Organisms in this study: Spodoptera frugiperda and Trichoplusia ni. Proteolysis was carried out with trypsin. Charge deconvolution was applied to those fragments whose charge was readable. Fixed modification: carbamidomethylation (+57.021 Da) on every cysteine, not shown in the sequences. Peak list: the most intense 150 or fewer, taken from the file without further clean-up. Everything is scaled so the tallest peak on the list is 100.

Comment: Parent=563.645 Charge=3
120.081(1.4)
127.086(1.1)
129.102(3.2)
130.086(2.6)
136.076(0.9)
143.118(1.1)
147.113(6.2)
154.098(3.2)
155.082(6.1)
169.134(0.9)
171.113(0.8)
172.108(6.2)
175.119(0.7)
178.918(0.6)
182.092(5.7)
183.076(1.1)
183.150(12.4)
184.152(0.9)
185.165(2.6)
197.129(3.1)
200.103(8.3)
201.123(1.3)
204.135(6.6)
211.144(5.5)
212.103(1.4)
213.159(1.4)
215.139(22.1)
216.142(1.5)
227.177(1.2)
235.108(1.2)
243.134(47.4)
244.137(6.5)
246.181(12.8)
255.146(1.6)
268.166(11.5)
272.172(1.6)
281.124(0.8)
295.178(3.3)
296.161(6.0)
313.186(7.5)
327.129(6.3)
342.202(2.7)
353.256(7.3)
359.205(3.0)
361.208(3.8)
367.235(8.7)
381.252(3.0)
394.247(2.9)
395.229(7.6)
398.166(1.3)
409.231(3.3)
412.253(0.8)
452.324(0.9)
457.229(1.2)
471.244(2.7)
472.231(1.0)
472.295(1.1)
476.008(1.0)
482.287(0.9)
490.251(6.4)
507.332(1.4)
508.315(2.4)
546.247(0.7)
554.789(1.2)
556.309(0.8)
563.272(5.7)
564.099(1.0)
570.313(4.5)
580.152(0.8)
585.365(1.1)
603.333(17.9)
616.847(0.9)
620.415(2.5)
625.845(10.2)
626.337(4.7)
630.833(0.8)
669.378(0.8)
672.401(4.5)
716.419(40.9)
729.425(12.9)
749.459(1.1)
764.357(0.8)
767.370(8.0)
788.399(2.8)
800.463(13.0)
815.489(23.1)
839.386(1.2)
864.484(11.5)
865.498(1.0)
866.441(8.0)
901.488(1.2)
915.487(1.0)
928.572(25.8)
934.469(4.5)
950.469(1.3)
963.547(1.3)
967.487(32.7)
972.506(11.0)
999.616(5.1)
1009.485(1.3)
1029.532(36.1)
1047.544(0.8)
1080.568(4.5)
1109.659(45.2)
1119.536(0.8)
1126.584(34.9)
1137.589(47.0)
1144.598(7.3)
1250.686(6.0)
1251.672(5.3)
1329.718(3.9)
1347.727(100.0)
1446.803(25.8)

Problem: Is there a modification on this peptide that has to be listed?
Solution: No.

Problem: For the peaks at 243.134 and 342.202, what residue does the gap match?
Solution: Here the gap is 99.068, a match for valine (V) with its residue mass of 99.068.

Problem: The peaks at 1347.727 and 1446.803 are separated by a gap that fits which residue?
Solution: Delta = 99.076; match: valine (V) (residue mass 99.068).

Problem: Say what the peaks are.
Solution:
1347.727: y12
243.134: b2
1137.589: y10
967.487: y8
1446.803: y13
215.139: a2
183.150: internal-PL-CO
268.166: internal-PLG
625.845: y11++
367.235: internal-VPLG
866.441: y7
767.370: y6
204.135: y2
244.137: b2 iso1
147.113: y1
1250.686: y11
211.144: internal-PL
1080.568: y9
1329.718: y12-H2O
129.102: y1-H2O
197.129: internal-VP
381.252: internal-PLGI
342.202: b3
130.086: y1-NH3
216.142: a2 iso1
201.123: internal-TV
950.469: y8-NH3
143.118: internal-LG-CO
136.076: imm. Y
169.134: internal-VP-CO
184.152: internal-PL-CO iso1
616.847: y11-H2O++
171.113: internal-LG

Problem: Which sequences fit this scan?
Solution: LEVPLGITVYREDGK
Reliability: very high, 99%

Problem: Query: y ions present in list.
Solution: y1, y2, y6, y7, y8, y9, y10, y11, y12 and y13.

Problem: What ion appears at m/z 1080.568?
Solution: The peak at m/z 1080.568 is y9: the last 9 residues (ITVYREDGK), charge 1+.